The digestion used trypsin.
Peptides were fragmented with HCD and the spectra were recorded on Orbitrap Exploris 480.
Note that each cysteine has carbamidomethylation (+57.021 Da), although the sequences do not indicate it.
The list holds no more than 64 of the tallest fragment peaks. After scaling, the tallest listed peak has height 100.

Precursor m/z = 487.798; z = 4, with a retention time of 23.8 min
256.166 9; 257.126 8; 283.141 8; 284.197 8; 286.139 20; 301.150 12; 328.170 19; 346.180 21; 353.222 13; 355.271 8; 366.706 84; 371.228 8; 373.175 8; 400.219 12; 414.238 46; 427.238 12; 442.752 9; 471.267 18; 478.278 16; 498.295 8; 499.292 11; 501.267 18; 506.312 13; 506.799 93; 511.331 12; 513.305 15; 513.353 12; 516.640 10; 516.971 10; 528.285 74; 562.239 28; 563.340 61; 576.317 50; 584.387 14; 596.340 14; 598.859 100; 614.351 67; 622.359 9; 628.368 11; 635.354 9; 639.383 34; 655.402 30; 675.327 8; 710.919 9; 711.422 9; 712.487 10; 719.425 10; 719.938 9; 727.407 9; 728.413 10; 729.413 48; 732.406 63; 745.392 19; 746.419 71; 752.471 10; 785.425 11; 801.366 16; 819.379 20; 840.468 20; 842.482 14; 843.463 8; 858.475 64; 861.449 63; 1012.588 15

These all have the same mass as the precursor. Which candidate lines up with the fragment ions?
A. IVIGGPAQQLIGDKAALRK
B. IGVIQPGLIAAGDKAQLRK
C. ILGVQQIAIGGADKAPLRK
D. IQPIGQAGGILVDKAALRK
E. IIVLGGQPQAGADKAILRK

C fits best.

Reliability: 99%
Annotation: {"513.353": "y4", "584.387": "y5", "712.487": "y6", "1012.588": "y10", "506.799": "y10²⁺", "563.340": "y11²⁺", "598.859": "y12²⁺", "655.402": "y13²⁺", "719.425": "y14²⁺", "284.197": "b3", "511.331": "b5", "639.383": "b6", "752.471": "b7", "710.919": "y14-NH3²⁺", "622.359": "b6-NH3", "711.422": "y14-NH3²⁺ 13C"}
Likely interfering peptide: HGGFYLGSIGGPAAR, 3+, precursor 487.25. Ions: y5 471.267, y6 528.285, b5 562.239, b6 675.327, y9 785.425, b8 819.379